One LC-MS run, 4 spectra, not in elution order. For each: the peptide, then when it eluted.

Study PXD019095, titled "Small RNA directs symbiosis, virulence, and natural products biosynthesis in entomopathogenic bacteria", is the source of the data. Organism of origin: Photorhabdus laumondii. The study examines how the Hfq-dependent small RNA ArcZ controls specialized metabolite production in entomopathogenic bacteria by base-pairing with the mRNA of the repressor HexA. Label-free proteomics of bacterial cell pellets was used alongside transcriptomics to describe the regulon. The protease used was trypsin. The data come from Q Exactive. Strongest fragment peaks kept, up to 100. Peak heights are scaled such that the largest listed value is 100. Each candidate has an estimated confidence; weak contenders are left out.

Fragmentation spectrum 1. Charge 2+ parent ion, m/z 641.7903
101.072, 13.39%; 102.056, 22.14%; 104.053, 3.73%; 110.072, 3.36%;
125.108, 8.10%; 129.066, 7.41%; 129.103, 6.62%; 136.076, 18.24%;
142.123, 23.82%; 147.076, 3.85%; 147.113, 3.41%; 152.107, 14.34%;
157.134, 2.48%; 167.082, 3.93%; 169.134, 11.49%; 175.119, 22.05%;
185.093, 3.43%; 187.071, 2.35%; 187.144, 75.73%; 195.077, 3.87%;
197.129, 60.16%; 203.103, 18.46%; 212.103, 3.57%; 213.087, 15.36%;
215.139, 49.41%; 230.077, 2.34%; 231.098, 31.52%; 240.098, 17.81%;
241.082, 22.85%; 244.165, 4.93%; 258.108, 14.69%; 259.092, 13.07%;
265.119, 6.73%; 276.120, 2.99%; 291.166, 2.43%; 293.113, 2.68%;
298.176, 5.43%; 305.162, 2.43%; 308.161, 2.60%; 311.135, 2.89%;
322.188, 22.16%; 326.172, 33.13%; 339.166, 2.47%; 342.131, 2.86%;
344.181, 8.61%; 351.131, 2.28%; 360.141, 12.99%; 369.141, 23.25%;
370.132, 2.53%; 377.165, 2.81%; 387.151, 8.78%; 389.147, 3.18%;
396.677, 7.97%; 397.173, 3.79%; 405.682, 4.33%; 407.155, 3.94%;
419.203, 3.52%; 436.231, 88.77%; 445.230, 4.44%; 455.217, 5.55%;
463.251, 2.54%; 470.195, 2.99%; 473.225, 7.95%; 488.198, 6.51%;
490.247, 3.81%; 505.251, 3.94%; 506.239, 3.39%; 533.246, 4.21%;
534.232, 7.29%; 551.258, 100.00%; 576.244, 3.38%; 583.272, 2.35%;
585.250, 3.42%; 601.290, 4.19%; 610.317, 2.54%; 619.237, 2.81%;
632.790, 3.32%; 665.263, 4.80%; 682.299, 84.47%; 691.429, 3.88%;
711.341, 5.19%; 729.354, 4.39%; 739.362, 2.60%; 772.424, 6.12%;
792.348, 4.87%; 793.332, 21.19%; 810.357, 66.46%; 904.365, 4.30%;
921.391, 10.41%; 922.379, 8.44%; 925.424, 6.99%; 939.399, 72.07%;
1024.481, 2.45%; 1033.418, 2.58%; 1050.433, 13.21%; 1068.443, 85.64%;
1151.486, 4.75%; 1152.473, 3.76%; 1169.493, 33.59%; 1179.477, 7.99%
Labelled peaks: 101.07 = Q immonium, 102.06 = E immonium, 104.05 = M immonium, 175.12 = y1, 187.14 = a2, 197.13 = b2-H2O, 203.10 = internal TE-CO, 213.09 = internal TE-H2O, 215.14 = b2, 230.08 = internal N[+0.9840]N, 231.10 = internal TE, 240.10 = internal EQ-H2O, 241.08 = internal EE-H2O, 258.11 = internal EQ, 259.09 = internal EE, 305.16 = y2-NH3, 322.19 = y2, 326.17 = b3-H2O, 342.13 = internal TEE-H2O, 344.18 = b3, 360.14 = internal TEE, 369.14 = internal EEQ-H2O, 387.15 = internal EEQ, 389.15 = internal EQM, 397.17 = y6-NH3 2+, 405.68 = y6 2+, 419.20 = y3-NH3, 436.23 = y3, 445.23 = a4, 455.22 = b4-H2O, 473.23 = b4, 488.20 = internal TEEQ, 533.25 = y4-H2O, 534.23 = y4-NH3, 551.26 = y4, 576.24 = y9-H2O 2+, 583.27 = b5-H2O, 585.25 = y9 2+, 601.29 = b5, 632.79 = precursor-H2O 2+, 682.30 = y5, 793.33 = y6-NH3, 810.36 = y6, 921.39 = y7-H2O, 922.38 = y7-NH3, 939.40 = y7, 1050.43 = y8-H2O, 1068.44 = y8, 1151.49 = y9-H2O, 1152.47 = y9-NH3, 1169.49 = y9
Best candidate: LTEEQMN[+0.9840]NFR [0.95]
Eluted at 22.6 min

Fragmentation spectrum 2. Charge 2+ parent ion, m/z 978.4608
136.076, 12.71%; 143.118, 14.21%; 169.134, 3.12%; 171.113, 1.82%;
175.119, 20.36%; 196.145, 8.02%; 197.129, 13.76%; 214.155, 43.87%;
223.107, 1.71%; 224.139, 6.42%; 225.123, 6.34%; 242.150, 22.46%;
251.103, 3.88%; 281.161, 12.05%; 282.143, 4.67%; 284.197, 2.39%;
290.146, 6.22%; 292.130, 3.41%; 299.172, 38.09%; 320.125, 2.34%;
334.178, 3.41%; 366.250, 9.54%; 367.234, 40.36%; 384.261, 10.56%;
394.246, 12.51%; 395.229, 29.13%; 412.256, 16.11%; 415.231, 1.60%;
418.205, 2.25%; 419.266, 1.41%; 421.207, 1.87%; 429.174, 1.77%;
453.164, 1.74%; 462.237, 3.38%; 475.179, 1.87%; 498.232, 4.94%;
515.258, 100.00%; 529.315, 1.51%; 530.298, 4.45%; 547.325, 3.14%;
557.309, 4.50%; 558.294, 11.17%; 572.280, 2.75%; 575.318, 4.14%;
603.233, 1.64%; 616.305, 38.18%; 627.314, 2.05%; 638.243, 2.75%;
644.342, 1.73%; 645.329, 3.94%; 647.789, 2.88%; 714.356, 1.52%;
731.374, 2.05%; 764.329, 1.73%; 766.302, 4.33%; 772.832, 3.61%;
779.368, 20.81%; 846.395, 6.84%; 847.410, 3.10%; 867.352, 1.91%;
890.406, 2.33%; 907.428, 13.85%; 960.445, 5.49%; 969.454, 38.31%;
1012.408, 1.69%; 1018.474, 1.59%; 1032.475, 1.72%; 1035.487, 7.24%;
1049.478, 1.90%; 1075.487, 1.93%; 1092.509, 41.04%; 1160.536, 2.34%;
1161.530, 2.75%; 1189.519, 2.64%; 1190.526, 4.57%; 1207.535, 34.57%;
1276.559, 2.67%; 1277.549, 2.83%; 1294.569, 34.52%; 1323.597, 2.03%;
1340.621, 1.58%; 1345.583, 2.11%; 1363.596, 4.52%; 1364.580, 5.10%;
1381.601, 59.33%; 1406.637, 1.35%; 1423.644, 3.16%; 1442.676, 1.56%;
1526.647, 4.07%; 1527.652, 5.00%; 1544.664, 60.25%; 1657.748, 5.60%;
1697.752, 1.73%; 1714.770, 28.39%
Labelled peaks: 136.08 = Y immonium, 143.12 = internal IG-CO, 171.11 = internal IG, 175.12 = y1, 214.16 = a2, 223.11 = internal YS-CO, 224.14 = b2-H2O, 225.12 = b2-NH3, 242.15 = b2, 251.10 = internal YS, 281.16 = b3-H2O, 282.14 = b3-NH3, 284.20 = internal IGI, 290.15 = y2, 292.13 = internal QY, 299.17 = b3, 334.18 = internal GIY, 384.26 = a4, 394.25 = b4-H2O, 395.23 = b4-NH3, 412.26 = b4, 418.21 = y3, 421.21 = internal GIYS, 429.17 = internal N[+0.9840]GQQ, 453.16 = internal YSSN[+0.9840], 498.23 = y4-NH3, 515.26 = y4, 547.33 = a5, 557.31 = b5-H2O, 558.29 = b5-NH3, 575.32 = b5, 616.31 = y5, 644.34 = b6-H2O, 645.33 = b6-NH3, 647.79 = y11 2+, 731.37 = b7-H2O, 764.33 = y13-NH3 2+, 772.83 = y13 2+, 779.37 = y6, 846.40 = b8-H2O, 847.41 = b8-H2O M+1, 890.41 = y7-NH3, 907.43 = y7, 969.45 = precursor-H2O 2+, 1035.49 = y8, 1075.49 = y9-NH3, 1092.51 = y9, 1189.52 = y10-H2O, 1207.54 = y10, 1276.56 = y11-H2O, 1277.55 = y11-NH3, 1294.57 = y11, 1323.60 = b12-NH3, 1340.62 = b12, 1363.60 = y12-H2O, 1364.58 = y12-NH3, 1381.60 = y12, 1423.64 = b13-H2O, 1526.65 = y13-H2O, 1527.65 = y13-H2O M+1, 1544.66 = y13, 1657.75 = y14, 1697.75 = y15-NH3, 1714.77 = y15
Best candidate: QIGIYSSN[+0.9840]GQQYTPQDR [0.99]
Eluted at 30.8 min

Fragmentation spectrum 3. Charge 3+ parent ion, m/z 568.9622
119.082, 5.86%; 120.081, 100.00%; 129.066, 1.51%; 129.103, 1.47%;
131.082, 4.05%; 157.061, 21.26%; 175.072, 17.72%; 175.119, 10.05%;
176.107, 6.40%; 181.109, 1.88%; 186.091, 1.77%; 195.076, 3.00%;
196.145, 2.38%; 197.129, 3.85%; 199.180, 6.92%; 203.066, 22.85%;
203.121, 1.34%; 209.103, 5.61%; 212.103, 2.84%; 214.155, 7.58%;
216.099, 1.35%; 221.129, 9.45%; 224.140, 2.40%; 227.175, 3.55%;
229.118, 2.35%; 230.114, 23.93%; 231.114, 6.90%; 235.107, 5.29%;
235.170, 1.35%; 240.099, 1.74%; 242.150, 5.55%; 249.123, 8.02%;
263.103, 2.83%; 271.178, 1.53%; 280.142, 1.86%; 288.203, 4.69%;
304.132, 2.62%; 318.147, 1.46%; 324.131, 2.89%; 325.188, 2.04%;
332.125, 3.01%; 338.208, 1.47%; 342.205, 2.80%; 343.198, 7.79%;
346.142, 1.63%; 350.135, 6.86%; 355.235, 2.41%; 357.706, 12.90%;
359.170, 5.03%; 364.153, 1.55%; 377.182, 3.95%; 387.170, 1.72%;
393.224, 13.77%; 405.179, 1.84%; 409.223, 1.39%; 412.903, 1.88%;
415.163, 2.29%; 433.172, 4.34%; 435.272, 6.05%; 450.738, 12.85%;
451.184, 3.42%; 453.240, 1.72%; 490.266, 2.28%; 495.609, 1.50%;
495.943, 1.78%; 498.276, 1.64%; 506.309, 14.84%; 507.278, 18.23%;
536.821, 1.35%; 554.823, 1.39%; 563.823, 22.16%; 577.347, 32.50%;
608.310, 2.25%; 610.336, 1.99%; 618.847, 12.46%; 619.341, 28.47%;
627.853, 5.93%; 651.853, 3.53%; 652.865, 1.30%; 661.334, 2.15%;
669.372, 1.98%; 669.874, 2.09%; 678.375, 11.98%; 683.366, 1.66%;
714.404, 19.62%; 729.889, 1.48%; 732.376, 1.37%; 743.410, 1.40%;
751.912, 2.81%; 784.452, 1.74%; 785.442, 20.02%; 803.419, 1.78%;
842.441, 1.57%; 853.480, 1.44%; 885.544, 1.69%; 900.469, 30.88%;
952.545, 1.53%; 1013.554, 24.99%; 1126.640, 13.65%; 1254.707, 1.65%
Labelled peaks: 120.08 = F immonium, 175.07 = a2, 175.12 = y1, 181.11 = internal AH-CO, 199.18 = internal LL-CO, 203.07 = b2, 209.10 = internal AH, 212.10 = internal TQ-H2O, 214.16 = internal QL-CO, 221.13 = internal FT-CO, 227.18 = internal LL, 229.12 = internal LD, 230.11 = internal TQ, 231.11 = internal FT-H2O, 235.11 = internal DF-CO, 242.15 = internal QL, 249.12 = internal FT, 263.10 = internal DF, 271.18 = y2-NH3, 280.14 = internal AHA, 288.20 = y2, 324.13 = internal DAH, 325.19 = internal TQL-H2O, 332.13 = b3-H2O, 342.21 = internal LLD, 343.20 = internal TQL, 346.14 = internal DFT-H2O, 350.14 = b3, 355.24 = internal QLL, 357.71 = y6 2+, 359.17 = internal FTQ-H2O, 364.15 = internal DFT, 377.18 = internal FTQ, 393.22 = y7 2+, 433.17 = b4-H2O, 435.27 = y3, 450.74 = y8 2+, 451.18 = b4, 490.27 = internal FTQL, 498.28 = y9-H2O 2+, 506.31 = y4, 507.28 = y9 2+, 554.82 = y10-H2O 2+, 563.82 = y10 2+, 577.35 = y5, 618.85 = y11-H2O 2+, 619.34 = y11-NH3 2+, 627.85 = y11 2+, 669.37 = y12-H2O 2+, 669.87 = y12-H2O 2+ M+1, 678.38 = y12 2+, 714.40 = y6, 751.91 = y13 2+, 785.44 = y7, 900.47 = y8, 1013.55 = y9, 1126.64 = y10, 1254.71 = y11
Best candidate: SDFTQLLDAHAAFLR [0.99]
Eluted at 62.1 min

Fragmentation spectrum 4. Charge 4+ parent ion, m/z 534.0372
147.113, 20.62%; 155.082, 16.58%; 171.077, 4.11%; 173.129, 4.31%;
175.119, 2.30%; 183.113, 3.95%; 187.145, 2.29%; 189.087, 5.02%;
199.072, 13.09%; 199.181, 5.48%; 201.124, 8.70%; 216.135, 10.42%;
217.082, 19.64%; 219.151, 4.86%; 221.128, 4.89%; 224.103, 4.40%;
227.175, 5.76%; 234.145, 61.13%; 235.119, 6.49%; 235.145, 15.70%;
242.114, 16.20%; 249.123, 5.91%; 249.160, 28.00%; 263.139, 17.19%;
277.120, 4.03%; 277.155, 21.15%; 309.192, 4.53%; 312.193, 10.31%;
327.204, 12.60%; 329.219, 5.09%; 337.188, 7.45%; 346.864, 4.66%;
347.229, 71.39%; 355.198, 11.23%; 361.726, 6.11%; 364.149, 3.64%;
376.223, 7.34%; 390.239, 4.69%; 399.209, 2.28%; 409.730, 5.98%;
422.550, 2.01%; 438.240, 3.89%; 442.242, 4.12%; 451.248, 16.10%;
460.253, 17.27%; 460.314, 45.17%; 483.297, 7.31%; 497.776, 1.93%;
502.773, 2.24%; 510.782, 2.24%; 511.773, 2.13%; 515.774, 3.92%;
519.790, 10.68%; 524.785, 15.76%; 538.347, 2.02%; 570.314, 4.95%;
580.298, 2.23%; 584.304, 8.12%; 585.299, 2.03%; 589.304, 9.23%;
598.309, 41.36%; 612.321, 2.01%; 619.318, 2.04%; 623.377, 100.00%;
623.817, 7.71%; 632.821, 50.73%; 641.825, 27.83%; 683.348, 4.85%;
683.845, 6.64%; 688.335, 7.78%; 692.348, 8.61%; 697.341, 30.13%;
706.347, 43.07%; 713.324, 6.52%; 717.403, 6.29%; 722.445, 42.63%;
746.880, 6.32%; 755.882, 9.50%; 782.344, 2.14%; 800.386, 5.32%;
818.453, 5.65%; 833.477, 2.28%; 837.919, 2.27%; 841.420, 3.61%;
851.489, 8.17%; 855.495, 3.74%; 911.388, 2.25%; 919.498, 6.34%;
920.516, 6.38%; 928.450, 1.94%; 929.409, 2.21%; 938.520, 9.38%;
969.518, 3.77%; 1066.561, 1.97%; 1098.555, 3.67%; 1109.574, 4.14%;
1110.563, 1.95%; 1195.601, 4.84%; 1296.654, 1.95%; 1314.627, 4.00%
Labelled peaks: 147.11 = y1, 155.08 = b2, 173.13 = internal SI-CO, 183.11 = internal SI-H2O, 189.09 = internal ES-CO, 199.07 = internal ES-H2O, 199.18 = internal IL-CO, 201.12 = internal SI, 216.14 = y2-H2O, 217.08 = internal ES, 221.13 = internal TF-CO, 224.10 = b3-H2O, 227.18 = internal IL, 234.15 = y2, 235.12 = internal PH, 235.15 = internal VY-CO, 242.11 = b3, 249.12 = internal TF, 249.16 = internal YI-CO, 263.14 = internal VY, 277.12 = internal FE, 277.16 = internal YI, 312.19 = y5 2+, 327.20 = a4, 329.22 = y3-H2O, 337.19 = b4-H2O, 347.23 = y3, 355.20 = b4, 361.73 = y6 2+, 364.15 = internal FES, 376.22 = internal VYI, 390.24 = internal YIL, 399.21 = b11 3+, 409.73 = b8 2+, 451.25 = b9-H2O 2+, 460.25 = b9 2+, 460.31 = y4, 483.30 = b5, 524.79 = b10-H2O 2+, 589.30 = b11-H2O 2+, 598.31 = b11 2+, 623.38 = y5, 632.82 = b12-H2O 2+, 641.83 = b12 2+, 697.34 = b13-H2O 2+, 706.35 = b13 2+, 713.32 = internal PHTTFE, 717.40 = b7, 722.45 = y6, 746.88 = b14-H2O 2+, 755.88 = b14 2+, 818.45 = b8, 833.48 = y7-H2O, 851.49 = y7, 919.50 = b9, 920.52 = y8-H2O, 938.52 = y8, 1066.56 = b10, 1195.60 = b11
Best candidate: PGSIKPHTTFESEVYILSK [0.99]
Eluted at 44.6 min